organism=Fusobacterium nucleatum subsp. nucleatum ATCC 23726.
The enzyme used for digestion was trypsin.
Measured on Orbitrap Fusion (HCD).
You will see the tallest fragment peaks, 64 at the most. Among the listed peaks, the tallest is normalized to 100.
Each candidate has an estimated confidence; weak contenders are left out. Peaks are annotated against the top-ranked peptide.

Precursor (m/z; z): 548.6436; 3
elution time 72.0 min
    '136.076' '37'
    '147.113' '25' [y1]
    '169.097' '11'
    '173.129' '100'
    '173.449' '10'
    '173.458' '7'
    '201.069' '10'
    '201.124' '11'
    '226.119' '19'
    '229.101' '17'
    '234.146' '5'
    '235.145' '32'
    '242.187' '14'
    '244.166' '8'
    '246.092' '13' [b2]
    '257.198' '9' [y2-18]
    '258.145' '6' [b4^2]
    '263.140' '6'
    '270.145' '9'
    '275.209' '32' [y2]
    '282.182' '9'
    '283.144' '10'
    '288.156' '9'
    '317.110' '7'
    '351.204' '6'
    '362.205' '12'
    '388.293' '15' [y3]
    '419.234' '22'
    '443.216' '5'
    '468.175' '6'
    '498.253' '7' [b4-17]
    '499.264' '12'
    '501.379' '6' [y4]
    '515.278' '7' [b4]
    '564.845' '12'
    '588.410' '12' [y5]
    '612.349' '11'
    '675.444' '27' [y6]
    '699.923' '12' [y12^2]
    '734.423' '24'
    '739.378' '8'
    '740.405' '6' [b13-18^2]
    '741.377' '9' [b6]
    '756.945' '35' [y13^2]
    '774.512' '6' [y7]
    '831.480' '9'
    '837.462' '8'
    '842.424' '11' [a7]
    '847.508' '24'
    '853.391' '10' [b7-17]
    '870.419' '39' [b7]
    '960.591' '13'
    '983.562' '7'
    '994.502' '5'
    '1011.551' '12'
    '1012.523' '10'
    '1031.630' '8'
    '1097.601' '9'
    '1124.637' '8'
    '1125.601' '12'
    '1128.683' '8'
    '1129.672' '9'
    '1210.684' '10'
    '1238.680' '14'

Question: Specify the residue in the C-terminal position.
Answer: Lysine (K).

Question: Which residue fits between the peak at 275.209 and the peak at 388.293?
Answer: The residue mass of leucine or isoleucine (L/I) is 113.084, which matches the gap of 113.084.

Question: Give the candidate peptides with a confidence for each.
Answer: MNIRPEEVSSIIKK [confident]
Looks chimeric with: SISDNPALLGKPTGFK, charge 3, m/z 548.97; its peaks: b2 201.124, b3 288.156, y3 351.204, y7 734.423, y8 847.508, y9 960.591, y10 1031.630, y11 1128.683